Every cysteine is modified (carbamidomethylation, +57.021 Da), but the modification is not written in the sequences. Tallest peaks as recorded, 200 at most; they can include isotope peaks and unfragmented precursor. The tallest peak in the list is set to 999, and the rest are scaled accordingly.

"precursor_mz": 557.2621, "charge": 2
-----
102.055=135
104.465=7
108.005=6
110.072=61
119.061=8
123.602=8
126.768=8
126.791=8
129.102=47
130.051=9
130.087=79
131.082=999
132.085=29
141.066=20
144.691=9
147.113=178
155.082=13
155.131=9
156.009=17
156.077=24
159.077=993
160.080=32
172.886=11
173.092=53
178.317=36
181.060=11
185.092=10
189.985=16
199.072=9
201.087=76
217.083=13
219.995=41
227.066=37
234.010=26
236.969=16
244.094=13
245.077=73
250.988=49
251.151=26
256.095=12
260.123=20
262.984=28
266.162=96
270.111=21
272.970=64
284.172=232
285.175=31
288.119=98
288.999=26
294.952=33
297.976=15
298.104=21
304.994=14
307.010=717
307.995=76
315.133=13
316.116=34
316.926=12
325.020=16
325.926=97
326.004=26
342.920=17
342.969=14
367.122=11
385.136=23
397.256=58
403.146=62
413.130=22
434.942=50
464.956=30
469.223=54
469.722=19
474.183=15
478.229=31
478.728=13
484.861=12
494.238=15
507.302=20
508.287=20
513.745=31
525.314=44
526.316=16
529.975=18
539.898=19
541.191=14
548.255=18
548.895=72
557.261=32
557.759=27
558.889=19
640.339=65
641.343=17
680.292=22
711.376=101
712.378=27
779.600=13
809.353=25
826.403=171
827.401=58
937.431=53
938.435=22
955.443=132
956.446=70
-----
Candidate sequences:
1. SAEDADQLHK (almost certain)
Mods: none; Calculated monoisotopic mass: 1112.5098 Da; Mass error: -0.2 ppm; Explained intensity: 71%; Bond coverage: 9 of 9
Annotated peaks: 102.055 E immonium, 110.072 H immonium, 129.102 y1-18, 130.087 y1-17, 131.082 a2, 132.085 a2 M+1, 141.066 b2-18, 147.113 y1, 159.077 b2, 160.080 b2 M+1, 173.092 int(AE-28), 201.087 int(AE), 217.083 int(ED-28), 227.066 int(ED-18), 244.094 int(DQ), 245.077 int(ED), 251.151 int(LH), 260.123 a3, 266.162 y2-18, 270.111 b3-18, 284.172 y2, 285.175 y2 M+1, 288.119 b3, 298.104 int(AED-18), 316.116 int(AED), 385.136 b4-18, 397.256 y3, 403.146 b4, 469.223 y8-18^2, 469.722 y8-18^2 M+1, 474.183 b5, 478.229 y8^2, 478.728 y8^2 M+1, 494.238 int(DQLH), 507.302 y4-18, 508.287 y4-17, 513.745 y9^2, 525.314 y4, 526.316 y4 M+1, 548.255 p-18^2, 557.261 p^2, 557.759 p^2 M+1, 640.339 y5, 641.343 y5 M+1, 711.376 y6, 712.378 y6 M+1, 826.403 y7, 827.401 y7 M+1, 937.431 y8-18, 938.435 y8-18 M+1, 955.443 y8, 956.446 y8 M+1

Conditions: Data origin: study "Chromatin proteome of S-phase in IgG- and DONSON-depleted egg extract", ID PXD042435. The sample derives from Xenopus laevis. Recorded for this sample: material: egg extract replicating chromatin; fraction: band 08. Digestion protease: trypsin. MS used: Orbitrap Fusion Lumos.